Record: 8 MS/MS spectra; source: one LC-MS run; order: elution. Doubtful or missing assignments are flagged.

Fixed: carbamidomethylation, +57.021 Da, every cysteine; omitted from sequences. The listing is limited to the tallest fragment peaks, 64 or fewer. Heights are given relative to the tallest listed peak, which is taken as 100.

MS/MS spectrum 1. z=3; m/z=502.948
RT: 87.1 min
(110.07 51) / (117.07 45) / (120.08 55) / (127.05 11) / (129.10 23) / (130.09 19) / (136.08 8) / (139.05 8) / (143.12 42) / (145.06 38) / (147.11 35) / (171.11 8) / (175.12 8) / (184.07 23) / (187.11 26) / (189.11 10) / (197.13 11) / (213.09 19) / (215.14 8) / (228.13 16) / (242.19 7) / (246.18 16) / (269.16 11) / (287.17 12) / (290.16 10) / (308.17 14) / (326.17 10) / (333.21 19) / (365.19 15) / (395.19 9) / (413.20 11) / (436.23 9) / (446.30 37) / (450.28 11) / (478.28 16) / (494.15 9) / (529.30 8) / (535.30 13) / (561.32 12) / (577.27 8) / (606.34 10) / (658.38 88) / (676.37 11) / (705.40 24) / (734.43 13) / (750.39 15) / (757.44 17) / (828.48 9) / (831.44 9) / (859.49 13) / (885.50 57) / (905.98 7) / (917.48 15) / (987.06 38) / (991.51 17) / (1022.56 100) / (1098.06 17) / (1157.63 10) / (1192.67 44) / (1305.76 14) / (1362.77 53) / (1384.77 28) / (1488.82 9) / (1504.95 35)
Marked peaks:
- immonium H, 110.07
- a2, 117.07
- b2-H2O, 127.05
- y1-H2O, 129.10
- y1-NH3, 130.09
- int(GI-CO), 143.12
- b2, 145.06
- y1, 147.11
- int(GI), 171.11
- b3-H2O, 184.07
- int(SV), 187.11
- int(VP), 197.13
- int(PD), 213.09
- y4-NH3++, 215.14
- int(GIG), 228.13
- y2, 246.18
- int(GLH), 308.17
- int(PDL), 326.17
- y3, 333.21
- int(GLHG), 365.19
- int(PDLS), 413.20
- y4, 446.30
- y5, 561.32
- y6, 658.38
- b9, 750.39
- y7, 757.44
- y8, 828.48
- b10-H2O, 831.44
- y9, 885.50
- y10, 1022.56
- y12, 1192.67
- y13, 1305.76
- y14, 1362.77
Assignment: GSGIGLHGAVPDLSVK (prob. 99%)
Elemental formula: C66H111N19O21 | Calculated monoisotopic mass: 1505.8202 Da | Protein: AHNAK nucleoprotein (Ahnak, A0ABK0LFP9) | Measured neutral mass: 1505.822 Da

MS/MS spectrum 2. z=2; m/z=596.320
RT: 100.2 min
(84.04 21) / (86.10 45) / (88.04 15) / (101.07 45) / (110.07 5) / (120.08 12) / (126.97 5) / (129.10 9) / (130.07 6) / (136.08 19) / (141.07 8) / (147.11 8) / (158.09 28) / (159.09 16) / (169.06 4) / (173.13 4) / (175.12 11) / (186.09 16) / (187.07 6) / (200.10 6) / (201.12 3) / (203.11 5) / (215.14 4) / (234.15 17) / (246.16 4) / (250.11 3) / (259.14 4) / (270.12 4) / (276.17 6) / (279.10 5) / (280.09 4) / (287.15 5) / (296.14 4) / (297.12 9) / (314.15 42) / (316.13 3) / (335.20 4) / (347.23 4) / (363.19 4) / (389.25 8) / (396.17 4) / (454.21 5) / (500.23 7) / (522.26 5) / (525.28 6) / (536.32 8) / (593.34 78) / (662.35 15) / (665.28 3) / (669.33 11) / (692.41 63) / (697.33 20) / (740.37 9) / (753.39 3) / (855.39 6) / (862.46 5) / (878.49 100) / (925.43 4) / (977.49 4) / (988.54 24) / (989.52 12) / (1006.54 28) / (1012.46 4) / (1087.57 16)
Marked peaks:
- immonium Q-NH3, 84.04
- immonium L/I, 86.10
- immonium Q, 101.07
- immonium F, 120.08
- a2, 158.09
- immonium W, 159.09
- b2-NH3, 169.06
- y1, 175.12
- b2, 186.09
- int(AQ), 200.10
- int(IT), 215.14
- y2-NH3, 259.14
- y2, 276.17
- b3-H2O, 296.14
- b3-NH3, 297.12
- b3, 314.15
- y3, 389.25
- b4, 500.23
- y4, 536.32
- y5, 593.34
- y6, 692.41
- y7, 878.49
- y8-H2O, 988.54
- y8-NH3, 989.52
- y8, 1006.54
Assignment: NAQWVGFITR (prob. 99%)
Elemental formula: C55H82N16O14 | Calculated monoisotopic mass: 1190.6196 Da | Protein: Acid ceramidase (Asah1, Q6P7S1) | Measured neutral mass: 1190.625 Da

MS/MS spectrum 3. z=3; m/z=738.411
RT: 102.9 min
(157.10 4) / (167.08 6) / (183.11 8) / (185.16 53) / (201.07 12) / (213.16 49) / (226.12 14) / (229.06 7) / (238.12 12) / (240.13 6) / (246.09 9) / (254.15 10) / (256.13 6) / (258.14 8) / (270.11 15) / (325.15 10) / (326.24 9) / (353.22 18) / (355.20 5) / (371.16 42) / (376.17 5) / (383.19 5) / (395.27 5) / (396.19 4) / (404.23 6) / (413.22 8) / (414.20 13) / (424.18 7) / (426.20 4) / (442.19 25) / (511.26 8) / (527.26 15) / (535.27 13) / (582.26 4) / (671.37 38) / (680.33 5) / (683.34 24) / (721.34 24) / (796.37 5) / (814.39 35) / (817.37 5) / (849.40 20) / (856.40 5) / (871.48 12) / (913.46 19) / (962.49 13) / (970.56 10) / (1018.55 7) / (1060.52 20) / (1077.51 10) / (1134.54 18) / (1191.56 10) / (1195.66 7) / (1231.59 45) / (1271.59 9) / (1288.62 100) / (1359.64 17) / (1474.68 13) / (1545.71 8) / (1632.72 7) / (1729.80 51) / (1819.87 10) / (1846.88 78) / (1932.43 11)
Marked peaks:
- y6, 671.37
- y8, 871.48
- y9, 970.56
- b10, 1018.55
- y11, 1195.66
Assignment: IKTPSFSVSAPQVSIPDVNVK (prob. 60%)
Measured neutral mass: 2212.211 Da
Further peaks fit a co-eluting peptide: MNPGDLQWMTAGR (2+), giving b2 246.09, y5 535.27, y6 721.34, y7 849.40, y8 962.49, y9 1077.51, y10 1134.54, y11 1231.59

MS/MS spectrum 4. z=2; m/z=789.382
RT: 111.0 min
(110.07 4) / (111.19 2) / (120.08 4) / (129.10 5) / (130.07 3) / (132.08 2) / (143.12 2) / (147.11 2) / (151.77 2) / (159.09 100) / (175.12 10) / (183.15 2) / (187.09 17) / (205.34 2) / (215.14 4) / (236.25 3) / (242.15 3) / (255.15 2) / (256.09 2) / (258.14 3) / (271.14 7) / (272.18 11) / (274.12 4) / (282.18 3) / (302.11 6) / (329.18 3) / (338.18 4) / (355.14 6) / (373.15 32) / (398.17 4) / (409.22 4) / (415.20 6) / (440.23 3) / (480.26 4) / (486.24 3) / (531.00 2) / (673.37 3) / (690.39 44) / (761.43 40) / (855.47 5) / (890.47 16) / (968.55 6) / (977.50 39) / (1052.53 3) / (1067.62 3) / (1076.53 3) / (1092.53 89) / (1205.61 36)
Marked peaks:
- immonium W, 159.09
- y1, 175.12
- int(DW-CO), 274.12
- int(APL), 282.18
- int(DW), 302.11
- y2, 338.18
- b3-H2O, 355.14
- b3, 373.15
- y3, 409.22
- int(DWL), 415.20
- y4, 480.26
- b4, 486.24
- y6-NH3, 673.37
- y6, 690.39
- y7, 761.43
- y8, 890.47
- y9, 977.50
- y10, 1092.53
- y11, 1205.61
Assignment: ADWLDSEAPLAAYR (prob. 99%)
Elemental formula: C71H104N18O23 | Calculated monoisotopic mass: 1576.7522 Da | Protein: Peroxisomal acyl-coenzyme A oxidase 3 (Acox3, Q63448) | Measured neutral mass: 1576.749 Da

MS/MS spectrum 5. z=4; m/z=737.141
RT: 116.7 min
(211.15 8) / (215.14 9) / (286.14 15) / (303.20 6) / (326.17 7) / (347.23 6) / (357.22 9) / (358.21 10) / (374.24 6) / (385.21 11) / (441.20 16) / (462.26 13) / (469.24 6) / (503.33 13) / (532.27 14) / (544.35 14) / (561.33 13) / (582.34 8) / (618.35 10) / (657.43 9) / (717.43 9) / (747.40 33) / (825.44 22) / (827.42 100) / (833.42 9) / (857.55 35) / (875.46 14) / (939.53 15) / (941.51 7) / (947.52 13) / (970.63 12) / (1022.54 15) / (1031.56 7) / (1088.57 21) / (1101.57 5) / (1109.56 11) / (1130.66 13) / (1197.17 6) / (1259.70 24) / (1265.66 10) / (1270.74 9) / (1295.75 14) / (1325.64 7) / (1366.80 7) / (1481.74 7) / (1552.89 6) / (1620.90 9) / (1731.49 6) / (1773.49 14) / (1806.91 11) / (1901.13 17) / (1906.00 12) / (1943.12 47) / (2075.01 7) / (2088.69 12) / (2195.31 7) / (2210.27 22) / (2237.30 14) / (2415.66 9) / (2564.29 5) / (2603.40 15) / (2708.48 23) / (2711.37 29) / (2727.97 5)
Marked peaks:
- y3, 347.23
- b3, 357.22
- y4, 462.26
- y5, 561.33
- b5, 582.34
- y6, 747.40
- y7, 875.46
- y8, 1022.54
- y9, 1109.56
- b11, 1295.75
- y11, 1325.64
- b14, 1620.90
- b17-H2O, 1906.00
Assignment: RLSPQDKPIFLPVEDTSFQWVDSLK (prob. 90%)
Elemental formula: C136H209N33O40 | Calculated monoisotopic mass: 2944.5335 Da | Protein: Fatty acid synthase (Fasn, P12785) | Measured neutral mass: 2944.535 Da
Further peaks fit a co-eluting peptide: TIECISLIGLAVGK (2+), giving b2 215.14, y3 303.20, y4 374.24, y6 544.35, y7 657.43, y9 857.55, y10 970.63, y11 1130.66, y12 1259.70

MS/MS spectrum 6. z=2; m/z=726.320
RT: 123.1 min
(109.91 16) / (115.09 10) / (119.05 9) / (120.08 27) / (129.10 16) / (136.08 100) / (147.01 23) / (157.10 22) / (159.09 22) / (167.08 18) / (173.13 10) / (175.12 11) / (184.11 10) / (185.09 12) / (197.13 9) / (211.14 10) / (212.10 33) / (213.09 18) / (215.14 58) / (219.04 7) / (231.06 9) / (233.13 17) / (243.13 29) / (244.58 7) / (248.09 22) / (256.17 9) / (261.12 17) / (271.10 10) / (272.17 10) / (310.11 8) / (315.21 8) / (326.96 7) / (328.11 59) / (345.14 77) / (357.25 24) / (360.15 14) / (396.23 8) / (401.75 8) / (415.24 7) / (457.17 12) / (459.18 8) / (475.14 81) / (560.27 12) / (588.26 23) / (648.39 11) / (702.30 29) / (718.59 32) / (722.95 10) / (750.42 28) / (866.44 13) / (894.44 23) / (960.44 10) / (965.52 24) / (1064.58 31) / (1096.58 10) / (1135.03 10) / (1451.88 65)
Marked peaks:
- immonium F, 120.08
- immonium Y, 136.08
- a2, 215.14
- y2-NH3, 231.06
- b2, 243.13
- y2, 248.09
- y3-NH3, 328.11
- y3, 345.14
- int(PDF), 360.15
- y4, 459.18
- int(PDFDL), 588.26
Assignment: ELYPDFDLNPND (prob. 90%)
Elemental formula: C65H90N14O24 | Calculated monoisotopic mass: 1450.6252 Da | Measured neutral mass: 1450.625 Da

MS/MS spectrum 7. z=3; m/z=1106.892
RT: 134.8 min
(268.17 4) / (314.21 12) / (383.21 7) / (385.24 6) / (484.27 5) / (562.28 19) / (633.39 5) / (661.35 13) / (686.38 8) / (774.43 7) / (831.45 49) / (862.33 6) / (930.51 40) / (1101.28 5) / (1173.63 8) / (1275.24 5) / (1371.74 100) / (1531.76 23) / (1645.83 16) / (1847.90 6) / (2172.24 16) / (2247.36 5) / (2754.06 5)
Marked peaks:
- b3, 314.21
- int(PVW), 383.21
- b4, 385.24
- y4, 562.28
- y5, 661.35
- y13++, 686.38
- y6, 774.43
- y7, 831.45
- y8, 930.51
- y11, 1173.63
- y13, 1371.74
- y14, 1531.76
- y15, 1645.83
- y17, 1847.90
Assignment: SILATSSSQPVWLTAMNCPTSGVVGLVNCLR (prob. 90%)
Elemental formula: C142H236N40O45S3 | Calculated monoisotopic mass: 3317.6570 Da | Protein: Fatty acid synthase (Fasn, P12785) | Measured neutral mass: 3317.654 Da

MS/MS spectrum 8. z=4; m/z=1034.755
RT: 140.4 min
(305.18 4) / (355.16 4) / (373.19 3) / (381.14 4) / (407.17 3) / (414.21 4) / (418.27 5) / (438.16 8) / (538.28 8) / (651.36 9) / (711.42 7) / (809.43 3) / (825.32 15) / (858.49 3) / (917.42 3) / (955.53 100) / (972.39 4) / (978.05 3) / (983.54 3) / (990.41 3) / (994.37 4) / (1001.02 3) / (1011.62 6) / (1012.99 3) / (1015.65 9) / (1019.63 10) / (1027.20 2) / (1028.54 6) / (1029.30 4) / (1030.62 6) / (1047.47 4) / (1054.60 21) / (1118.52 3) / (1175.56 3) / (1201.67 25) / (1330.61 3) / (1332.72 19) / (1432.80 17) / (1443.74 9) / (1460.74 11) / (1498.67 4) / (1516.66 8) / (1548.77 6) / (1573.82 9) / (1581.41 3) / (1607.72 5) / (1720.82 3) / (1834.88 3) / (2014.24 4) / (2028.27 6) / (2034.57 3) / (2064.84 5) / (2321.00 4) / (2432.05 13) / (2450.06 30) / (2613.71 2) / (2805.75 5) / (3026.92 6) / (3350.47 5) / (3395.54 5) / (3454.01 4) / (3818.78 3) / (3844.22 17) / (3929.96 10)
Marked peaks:
- y3, 305.18
- int(PQE), 355.16
- int(LQM), 373.19
- b4-H2O, 381.14
- int(QMF), 407.17
- int(IYH), 414.21
- y4, 418.27
- b5-H2O, 438.16
- int(PFGHV), 538.28
- y7, 711.42
- b8-H2O, 825.32
- y8, 858.49
- y9, 955.53
- b9-H2O, 972.39
- b9, 990.41
- y18-NH3++, 1001.02
- y10, 1054.60
- y11, 1201.67
- b35+++, 1330.61
- y12, 1332.72
- y13-NH3, 1443.74
- b13-H2O, 1498.67
- b13, 1516.66
- y27++, 1573.82
- b20, 2321.00
- b21-H2O, 2432.05
- b21, 2450.06
Assignment: EGPDGCNIFIYHLPQEFTDSEILQMFVPFGHVISAK (prob. 90%)
Elemental formula: C190H279N45O55S2 | Calculated monoisotopic mass: 4134.9860 Da | Measured neutral mass: 4134.991 Da

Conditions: The sample analysed here came from Rattus norvegicus. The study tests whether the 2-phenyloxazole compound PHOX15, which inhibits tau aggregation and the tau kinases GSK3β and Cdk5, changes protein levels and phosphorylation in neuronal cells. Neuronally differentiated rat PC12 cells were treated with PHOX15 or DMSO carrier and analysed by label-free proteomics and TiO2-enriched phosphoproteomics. The peptides come from proteins digested with trypsin. Data acquired on Q Exactive.